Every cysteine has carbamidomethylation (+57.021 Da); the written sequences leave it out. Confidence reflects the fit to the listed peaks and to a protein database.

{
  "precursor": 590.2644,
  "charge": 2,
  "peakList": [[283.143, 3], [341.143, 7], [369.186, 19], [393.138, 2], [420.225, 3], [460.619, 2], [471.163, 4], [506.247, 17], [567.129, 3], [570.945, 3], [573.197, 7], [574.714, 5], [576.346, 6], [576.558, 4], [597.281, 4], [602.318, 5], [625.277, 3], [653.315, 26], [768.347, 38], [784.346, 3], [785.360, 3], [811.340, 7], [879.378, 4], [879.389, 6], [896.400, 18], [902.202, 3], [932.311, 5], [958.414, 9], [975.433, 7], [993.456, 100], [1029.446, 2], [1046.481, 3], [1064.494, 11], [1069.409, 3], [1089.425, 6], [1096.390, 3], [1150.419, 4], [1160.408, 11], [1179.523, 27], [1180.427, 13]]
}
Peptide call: DAPQDFHPD[Dehydrated]R 85%
PTMs: dehydration on D9
Molecular formula: C51H70N16O17
Bond coverage: 7 of 9
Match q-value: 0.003
Protein: Filamin-A (FLNA, P21333)
Protein's organism: Homo sapiens
Order not fixed by the main ion series: P8-R10
Fragment matches:
- 369.19: y3
- 506.25: y4
- 653.32: y5
- 768.35: y6
- 896.40: y7
- 993.46: y8
- 1064.49: y9
- 811.34: b7
- 879.38: y7-NH3
- 975.43: y8-H2O
- 1046.48: y9-H2O
- 1179.52: prec
- 625.28: int PQDFH

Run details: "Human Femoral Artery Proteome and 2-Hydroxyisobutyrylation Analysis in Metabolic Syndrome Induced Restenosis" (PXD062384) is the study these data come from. The sample originates from Homo sapiens. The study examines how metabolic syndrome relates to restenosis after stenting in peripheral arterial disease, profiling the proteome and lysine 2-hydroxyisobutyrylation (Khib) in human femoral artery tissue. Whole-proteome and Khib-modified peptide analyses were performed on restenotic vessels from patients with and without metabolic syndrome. Proteins were proteolysed with trypsin. Instrument of acquisition: timsTOF Pro. Where isotope peaks gave a fragment's charge, it was converted to its singly charged m/z.